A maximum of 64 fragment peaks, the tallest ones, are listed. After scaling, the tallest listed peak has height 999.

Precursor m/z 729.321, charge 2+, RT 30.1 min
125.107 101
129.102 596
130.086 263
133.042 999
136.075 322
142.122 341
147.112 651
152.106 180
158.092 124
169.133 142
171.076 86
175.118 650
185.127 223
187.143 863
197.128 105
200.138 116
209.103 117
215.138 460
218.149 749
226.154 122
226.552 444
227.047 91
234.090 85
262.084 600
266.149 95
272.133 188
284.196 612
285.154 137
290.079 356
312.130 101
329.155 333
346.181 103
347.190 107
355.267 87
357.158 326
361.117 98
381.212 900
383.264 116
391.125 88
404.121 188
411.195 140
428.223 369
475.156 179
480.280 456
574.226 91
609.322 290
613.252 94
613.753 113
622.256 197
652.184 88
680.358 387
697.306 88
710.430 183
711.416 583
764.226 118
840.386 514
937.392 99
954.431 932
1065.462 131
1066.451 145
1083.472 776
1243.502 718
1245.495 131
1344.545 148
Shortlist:
#1 LTC[+57.0215]ENC[+57.0215]AEVYAK	very strong, 99%
Chemical formula: C60H96N16O22S2
Calculated monoisotopic mass: 1456.6327 Da
Matched intensity: 67%
Cleavages seen: 11 of 11
Protein match: Cysteine synthase (Ferpe_0707, H9UBD7)
Position in protein: 21-32
Organism: Fervidobacterium pennivorans
Observed mass: 1456.627 Da
Residues whose order the peaks leave open: none
Fragment assignments: 147.112 (y1) | 218.149 (y2) | 381.212 (y3) | 480.280 (y4) | 609.322 (y5) | 680.358 (y6) | 840.386 (y7) | 954.431 (y8) | 1083.472 (y9) | 1243.502 (y10) | 622.256 (y10++) | 1344.545 (y11) | 215.138 (b2) | 129.102 (y1-H2O) | 130.086 (y1-NH3) | 200.138 (y2-H2O) | 1065.462 (y9-H2O) | 1066.451 (y9-NH3) | 613.252 (y10-H2O++) | 197.128 (b2-H2O) | 357.158 (b3-H2O) | 187.143 (a2) | 234.090 (int. TC[+57.0215]-CO) | 262.084 (int. TC[+57.0215]) | 290.079 (int. C[+57.0215]E) | 361.117 (int. C[+57.0215]AE) | 391.125 (int. TC[+57.0215]E) | 404.121 (int. C[+57.0215]EN) | 475.156 (int. ENC[+57.0215]A) | 133.042 (immonium C(cam)) | 136.075 (immonium Y) | 613.753 (y10-H2O++ isotope)

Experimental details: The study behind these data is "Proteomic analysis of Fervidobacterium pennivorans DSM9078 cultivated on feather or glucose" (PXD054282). The sample derives from Fervidobacterium pennivorans DSM 9078. The peptides come from proteins digested with trypsin. Spectra were acquired on Orbitrap Exploris 480.